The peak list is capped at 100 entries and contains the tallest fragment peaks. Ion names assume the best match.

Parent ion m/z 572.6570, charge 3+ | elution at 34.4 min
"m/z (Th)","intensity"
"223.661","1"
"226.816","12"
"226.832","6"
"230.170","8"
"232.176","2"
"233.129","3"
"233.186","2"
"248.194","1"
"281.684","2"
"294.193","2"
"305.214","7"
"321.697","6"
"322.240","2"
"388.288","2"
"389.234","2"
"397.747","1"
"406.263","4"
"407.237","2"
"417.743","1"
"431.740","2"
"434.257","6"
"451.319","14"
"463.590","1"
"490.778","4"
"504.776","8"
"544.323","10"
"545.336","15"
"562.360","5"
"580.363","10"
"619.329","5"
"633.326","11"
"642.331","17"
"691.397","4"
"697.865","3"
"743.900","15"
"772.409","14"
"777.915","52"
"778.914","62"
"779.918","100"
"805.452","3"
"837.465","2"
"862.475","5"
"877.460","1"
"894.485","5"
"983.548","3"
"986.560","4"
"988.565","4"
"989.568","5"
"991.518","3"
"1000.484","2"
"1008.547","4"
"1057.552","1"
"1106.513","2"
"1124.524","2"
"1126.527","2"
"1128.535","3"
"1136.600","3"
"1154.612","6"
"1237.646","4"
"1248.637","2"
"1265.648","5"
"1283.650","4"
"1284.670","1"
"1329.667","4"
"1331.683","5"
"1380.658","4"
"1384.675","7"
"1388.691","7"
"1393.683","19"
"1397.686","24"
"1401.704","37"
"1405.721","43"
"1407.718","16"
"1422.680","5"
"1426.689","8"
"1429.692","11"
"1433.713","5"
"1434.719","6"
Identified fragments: y1 +K(+304.21) (451.319), y2 +E (580.363), y4 +EQ (837.465), y5 +G (894.485), y6 +Y (1057.552), y7 +P (1154.612), b1 +(+304.21)-T (406.263), b2 +R (562.360), b2++ (281.684), b6 (1008.547), b6++ (504.776), b7 +Q (1136.600), b8 +E (1265.648), b8++ (633.326), y3-NH3 (691.397), y5-NH3 (877.460), b2-NH3 (545.336), b3-NH3++ (321.697), b4-NH3 (805.452), b5-NH3 (862.475), b5-NH3++ (431.740), b6-NH3 (991.518), a8 (1237.646), intact tag (305.214)
Call: (+304.21)-TRPYGEQEK(+304.21)
Conf.: 0.99
Molecular formula: C63[13C]14H124N16[15N]4O23 | Error: -0.4 ppm | Backbone bonds with an ion: 8 of 8 | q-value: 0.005 | Precursor neutral mass: 1714.949 Da | Specificity: one end was not made by the enzyme | Stretches of unproven order: none

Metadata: enzyme=trypsin. The peptides were measured on Orbitrap Fusion Lumos.